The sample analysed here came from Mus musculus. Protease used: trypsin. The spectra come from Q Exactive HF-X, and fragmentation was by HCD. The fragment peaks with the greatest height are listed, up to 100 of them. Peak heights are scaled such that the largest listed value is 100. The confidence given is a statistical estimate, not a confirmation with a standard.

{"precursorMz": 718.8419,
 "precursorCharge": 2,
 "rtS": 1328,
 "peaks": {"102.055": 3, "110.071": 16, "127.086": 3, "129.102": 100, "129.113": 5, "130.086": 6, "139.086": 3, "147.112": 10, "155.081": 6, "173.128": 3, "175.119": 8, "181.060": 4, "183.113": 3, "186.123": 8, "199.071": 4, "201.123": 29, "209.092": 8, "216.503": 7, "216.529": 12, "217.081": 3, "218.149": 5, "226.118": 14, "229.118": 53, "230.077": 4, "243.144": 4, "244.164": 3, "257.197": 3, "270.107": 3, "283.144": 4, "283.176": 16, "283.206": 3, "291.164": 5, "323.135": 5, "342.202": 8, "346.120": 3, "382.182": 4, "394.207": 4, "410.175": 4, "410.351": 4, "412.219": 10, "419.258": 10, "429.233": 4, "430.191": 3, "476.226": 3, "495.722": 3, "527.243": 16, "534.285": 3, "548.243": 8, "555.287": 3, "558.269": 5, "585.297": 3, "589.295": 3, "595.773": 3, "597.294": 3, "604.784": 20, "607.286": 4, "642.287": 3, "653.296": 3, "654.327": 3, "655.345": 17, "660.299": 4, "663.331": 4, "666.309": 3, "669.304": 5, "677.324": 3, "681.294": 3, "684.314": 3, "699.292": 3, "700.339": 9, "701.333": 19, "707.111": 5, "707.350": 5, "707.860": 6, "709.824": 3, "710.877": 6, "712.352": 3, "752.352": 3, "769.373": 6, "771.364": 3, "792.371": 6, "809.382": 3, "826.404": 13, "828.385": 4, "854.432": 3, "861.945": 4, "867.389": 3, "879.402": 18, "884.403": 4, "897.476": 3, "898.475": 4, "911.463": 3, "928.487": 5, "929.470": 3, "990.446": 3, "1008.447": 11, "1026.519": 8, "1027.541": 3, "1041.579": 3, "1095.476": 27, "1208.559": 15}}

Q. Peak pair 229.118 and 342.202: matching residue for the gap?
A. Subtraction gives 113.084, which matches the residue mass of leucine or isoleucine (L/I) (113.084).

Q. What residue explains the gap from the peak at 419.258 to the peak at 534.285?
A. The residue mass of aspartate (D) is 115.027, which matches the gap of 115.027.

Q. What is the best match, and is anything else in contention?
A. VELSESEEDKGSK [99%]

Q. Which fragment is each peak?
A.
y1-H2O 129.102
b2 229.118
a2 201.123
y10 1095.476
y11^2+ 604.784
y8 879.402
y11 1208.559
y9 1008.447
y4 419.258
y1 147.112
b3 342.202
y10^2+ 548.243
y7 792.371
y1-NH3 130.086
y3 291.164
b5 558.269
y12^2+ 669.304
y12-H2O^2+ 660.299
y6 663.331
b4 429.233
y11-H2O^2+ 595.773
imm. E 102.055
y5 534.285
EDKG internal 430.191
y9-H2O^2+ 495.722

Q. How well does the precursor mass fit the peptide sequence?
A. Taking 718.8412 as the calculated m/z, the error equals +1.0 ppm.